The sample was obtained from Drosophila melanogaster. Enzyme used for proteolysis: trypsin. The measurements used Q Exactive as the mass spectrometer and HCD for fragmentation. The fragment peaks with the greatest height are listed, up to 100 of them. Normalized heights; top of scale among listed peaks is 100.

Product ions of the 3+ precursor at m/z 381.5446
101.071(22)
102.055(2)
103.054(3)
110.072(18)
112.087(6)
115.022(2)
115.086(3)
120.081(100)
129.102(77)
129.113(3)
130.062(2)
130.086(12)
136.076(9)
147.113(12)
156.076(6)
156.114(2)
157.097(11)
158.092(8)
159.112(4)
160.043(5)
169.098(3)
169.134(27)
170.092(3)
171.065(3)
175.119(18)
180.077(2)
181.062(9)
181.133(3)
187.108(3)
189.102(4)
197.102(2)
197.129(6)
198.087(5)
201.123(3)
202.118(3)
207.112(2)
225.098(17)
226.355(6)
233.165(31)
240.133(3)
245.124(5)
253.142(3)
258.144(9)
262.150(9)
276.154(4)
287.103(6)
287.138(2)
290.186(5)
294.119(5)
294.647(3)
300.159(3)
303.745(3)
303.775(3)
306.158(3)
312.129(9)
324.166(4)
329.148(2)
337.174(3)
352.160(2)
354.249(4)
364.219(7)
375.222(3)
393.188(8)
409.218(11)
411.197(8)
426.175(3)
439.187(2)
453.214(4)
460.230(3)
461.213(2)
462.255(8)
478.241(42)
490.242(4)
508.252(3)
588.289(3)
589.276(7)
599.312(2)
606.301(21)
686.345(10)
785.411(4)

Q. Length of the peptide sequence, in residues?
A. 10 residues.

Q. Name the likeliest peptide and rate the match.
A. FIPVSHSVEK (prob. 0.99)

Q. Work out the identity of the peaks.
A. imm(F) (120.081), y1-H2O (129.102), a2 (233.165), imm(H) (110.072), y1-NH3 (130.086), y1 (147.113), y6 (686.345), internal-SHS (312.129), y2-H2O (258.144), y4 (462.255), internal-VSHS (411.197), internal-SHS-H2O (294.119), y2 (276.154), y7 (785.411), internal-VSH (324.166), internal-VSH-H2O (306.158), y3 (375.222), internal-PVSHS (508.252), y5++ (300.159), imm(E) (102.055), y5 (599.312)

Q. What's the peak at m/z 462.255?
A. It is y4 at m/z 462.255: the last 4 residues (SVEK), charge 1+.